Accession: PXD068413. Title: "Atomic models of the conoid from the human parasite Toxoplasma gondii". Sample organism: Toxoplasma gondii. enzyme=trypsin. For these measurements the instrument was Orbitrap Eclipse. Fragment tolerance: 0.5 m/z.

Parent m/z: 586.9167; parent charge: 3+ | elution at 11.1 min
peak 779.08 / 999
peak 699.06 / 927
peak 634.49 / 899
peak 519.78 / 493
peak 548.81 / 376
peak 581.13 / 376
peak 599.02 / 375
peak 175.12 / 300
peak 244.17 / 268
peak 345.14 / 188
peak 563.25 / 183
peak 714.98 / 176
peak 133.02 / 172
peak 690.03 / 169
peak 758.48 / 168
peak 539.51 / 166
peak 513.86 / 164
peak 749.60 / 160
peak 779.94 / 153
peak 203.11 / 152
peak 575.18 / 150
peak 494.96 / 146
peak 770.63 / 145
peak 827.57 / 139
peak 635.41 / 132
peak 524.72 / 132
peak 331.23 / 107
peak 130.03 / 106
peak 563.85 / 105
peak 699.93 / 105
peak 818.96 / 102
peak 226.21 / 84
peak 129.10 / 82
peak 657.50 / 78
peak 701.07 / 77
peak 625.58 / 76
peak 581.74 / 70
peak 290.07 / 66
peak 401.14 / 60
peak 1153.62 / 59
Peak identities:
244.17	y2+ +PK
331.23	y3+ +S
494.96	y8++
599.02	y10++ +AH
634.49	y11++ +A
699.06	y12++ +E
779.08	y13++ +C(+57.02)
548.81	y14+++ +S
203.11	b2+ +DS
563.25	b5+ +C(+57.02)EA
714.98	b12++
758.48	b13++ +S
129.10	y1-H2O+
130.03	y1-NH3+
226.21	y2-H2O+
625.58	y11-H2O++
690.03	y12-H2O++
345.14	b3-H2O+
1153.62	b10-H2O+
749.60	b13-H2O++
175.12	a2+
519.78	y13+++ or b9-H2O++
581.13	precursor-H2O+++
Interpretation: DSC(+57.02)EAAHREDQESPK - 0.99
Mods: carbamidomethylation on C3
Formula: C68H107N23O30S
Backbone bonds with an ion: 8 of 14
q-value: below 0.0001
Organism: Toxoplasma gondii